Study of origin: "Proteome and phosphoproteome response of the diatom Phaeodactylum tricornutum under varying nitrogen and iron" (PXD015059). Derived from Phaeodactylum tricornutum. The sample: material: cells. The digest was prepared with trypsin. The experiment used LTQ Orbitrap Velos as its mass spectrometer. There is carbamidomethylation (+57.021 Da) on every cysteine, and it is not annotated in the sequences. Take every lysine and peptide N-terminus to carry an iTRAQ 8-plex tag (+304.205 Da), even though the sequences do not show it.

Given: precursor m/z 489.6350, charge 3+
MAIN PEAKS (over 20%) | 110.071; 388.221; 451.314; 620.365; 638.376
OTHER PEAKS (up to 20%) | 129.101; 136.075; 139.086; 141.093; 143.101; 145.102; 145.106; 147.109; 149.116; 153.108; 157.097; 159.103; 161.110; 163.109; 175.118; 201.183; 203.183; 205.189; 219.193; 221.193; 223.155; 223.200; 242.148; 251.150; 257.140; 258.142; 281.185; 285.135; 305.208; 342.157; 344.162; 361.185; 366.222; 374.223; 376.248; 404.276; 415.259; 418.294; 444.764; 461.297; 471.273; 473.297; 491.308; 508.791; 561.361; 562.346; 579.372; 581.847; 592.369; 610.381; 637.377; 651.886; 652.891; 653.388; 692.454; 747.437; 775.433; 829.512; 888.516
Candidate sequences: {"VSFHIQK": "99%"}
Modified residues: only the fixed ones
Formula: C54[13C]14H111N17[15N]2O16
Calculated monoisotopic mass: 1465.8867 Da
Error: -2.4 ppm
Source protein: Ribosomal protein L37 (PTTT1_LOCUS43732, A0A8J9SGK1)
Location: 25-31
Taxon: Phaeodactylum tricornutum
Precursor neutral mass: 1465.883 Da
Assignments: 451.314 y1; 579.372 y2; 692.454 y3; 829.512 y4; 415.259 y4^2; 404.276 b1; 491.308 b2; 638.376 b3; 775.433 b4; 388.221 b4^2; 888.516 b5; 444.764 b5^2; 508.791 b6^2; 561.361 y2-H2O; 562.346 y2-NH3; 473.297 b2-H2O; 620.365 b3-H2O; 610.381 a3; 747.437 a4; 223.155 int HI-CO; 242.148 int IQ; 251.150 int HI; 110.071 H immonium; 305.208 whole tag